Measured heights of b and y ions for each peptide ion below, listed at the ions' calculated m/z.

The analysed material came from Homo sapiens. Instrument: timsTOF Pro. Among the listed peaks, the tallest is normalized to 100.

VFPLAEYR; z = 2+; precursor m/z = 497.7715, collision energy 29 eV
895.467/20 y7
748.399/37 y6
651.346/100 y5
538.262/49 y4
467.225/24 y3
338.182/37 y2

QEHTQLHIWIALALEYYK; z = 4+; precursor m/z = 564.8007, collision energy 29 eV
987.501/39 b8
786.403/40 y6
715.366/42 y5
643.836/63 b10++
602.282/18 y4
587.294/76 b9++
494.254/98 b8++
437.712/96 b7++
310.176/100 y2

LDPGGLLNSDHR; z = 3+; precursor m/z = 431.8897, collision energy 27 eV
911.469/42 y8
780.425/40 b8
741.364/36 y6
628.280/73 y5
533.275/100 y10++
514.237/58 y4
383.193/65 b4
312.178/50 y2
229.118/49 b2

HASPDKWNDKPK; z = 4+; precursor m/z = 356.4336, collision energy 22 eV
601.330/65 y5
515.769/21 y8++
508.215/100 b5
394.208/83 y6++
372.261/81 y3
296.135/39 b3
254.611/9 b5++